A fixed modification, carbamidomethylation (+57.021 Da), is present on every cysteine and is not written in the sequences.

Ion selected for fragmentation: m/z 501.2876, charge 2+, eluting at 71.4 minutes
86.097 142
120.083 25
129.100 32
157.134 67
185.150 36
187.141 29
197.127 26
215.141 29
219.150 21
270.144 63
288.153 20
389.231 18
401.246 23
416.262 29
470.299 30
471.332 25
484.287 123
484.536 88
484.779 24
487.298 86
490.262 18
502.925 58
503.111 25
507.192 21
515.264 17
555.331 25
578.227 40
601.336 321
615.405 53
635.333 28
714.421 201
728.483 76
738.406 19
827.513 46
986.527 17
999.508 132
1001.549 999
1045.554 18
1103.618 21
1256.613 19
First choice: SSLLNALAGR, 99%
Monoisotopic mass: 1000.5665 Da
Precursor error: -5.9 ppm
Share of listed intensity explained: 30%
Backbone bonds with an ion: 5 of 9
Protein: tRNA modification GTPase MnmE (mnmE, Q3K429)
Taxon: Pseudomonas fluorescens
Residues the ladder does not order: L7-R10
Fragment ions: {"imm L/I": 86.10, "b3-H2O": 270.14, "b3": 288.15, "b4": 401.25, "y4": 416.26, "y5": 487.30, "y6": 601.34, "y7": 714.42, "y8": 827.51}

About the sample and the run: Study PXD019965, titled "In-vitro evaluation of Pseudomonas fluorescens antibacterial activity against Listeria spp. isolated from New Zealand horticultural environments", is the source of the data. Sample source (organism): Pseudomonas fluorescens. Conditions of this sample: material: cells; medium: BHI broth; time: 24 h growth; extract: whole-cell lysate, tryptic digest. Cleaved with trypsin. The spectra were recorded on TripleTOF 6600.